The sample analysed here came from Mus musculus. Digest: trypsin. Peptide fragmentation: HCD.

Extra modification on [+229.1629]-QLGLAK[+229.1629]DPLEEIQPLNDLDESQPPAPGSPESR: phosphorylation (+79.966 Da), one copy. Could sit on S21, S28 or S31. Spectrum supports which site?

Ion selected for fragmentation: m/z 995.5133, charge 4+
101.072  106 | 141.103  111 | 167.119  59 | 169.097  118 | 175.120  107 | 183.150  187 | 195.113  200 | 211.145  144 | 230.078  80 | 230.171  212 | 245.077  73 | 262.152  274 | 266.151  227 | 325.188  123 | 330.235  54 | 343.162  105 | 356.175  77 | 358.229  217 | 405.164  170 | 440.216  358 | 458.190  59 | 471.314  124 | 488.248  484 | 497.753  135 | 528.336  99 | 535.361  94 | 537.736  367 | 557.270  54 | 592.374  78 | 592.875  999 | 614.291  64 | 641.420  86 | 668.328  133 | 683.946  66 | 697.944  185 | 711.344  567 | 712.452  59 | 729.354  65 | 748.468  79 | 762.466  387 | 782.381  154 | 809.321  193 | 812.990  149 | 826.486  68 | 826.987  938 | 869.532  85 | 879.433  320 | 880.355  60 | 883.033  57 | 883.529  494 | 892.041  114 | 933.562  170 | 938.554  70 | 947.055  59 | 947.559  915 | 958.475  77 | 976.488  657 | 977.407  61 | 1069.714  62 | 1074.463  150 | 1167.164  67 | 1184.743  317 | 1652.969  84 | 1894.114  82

[+229.1629]-QLGLAK[+229.1629]DPLEEIQPLNDLDESQPPAPGS[+79.9663]PESR, with S28 as the site. Supporting ion data: y2 at 262.152 and y4 at 488.248. Fit: S28, not S31. y7++ at 405.164, y10++ at 537.736 and y7 at 809.321 can be matched with the modification on S28, but not with it on S21.

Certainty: 0.99
Assigned peaks: y1 175.120, y2 262.152, y4 488.248, y7 809.321, y7++ 405.164, y8 880.355, y9 977.407, y10 1074.463, y10++ 537.736, b1 358.229, b2 471.314, b3 528.336, b4 641.420, b5 712.452, b6 1069.714, b6++ 535.361, b7 1184.743, b7++ 592.875, b9++ 697.944, b10++ 762.466, b11 1652.969, b11++ 826.987, b12++ 883.529, b13 1894.114, b13++ 947.559, b17++ 1167.164, y5-H3PO4 557.270, y6-H3PO4 614.291, y7-H3PO4 711.344, y7-H3PO4++ 356.175, y8-H3PO4 782.381, y9-H3PO4 879.433, y10-H3PO4 976.488, b13-H2O++ 938.554, a1 330.235, int PA-CO 141.103, int PP-CO 167.119, int PA 169.097, int PL-CO 183.150, int PP 195.113, int PL 211.145, int ND 230.078, int DE 245.077, int PPA 266.151, int PLN 325.188, int LND 343.162, int PLND 440.216, int NDLD 458.190, int PLNDLD 668.328, imm(Q) 101.072, intact tag 230.171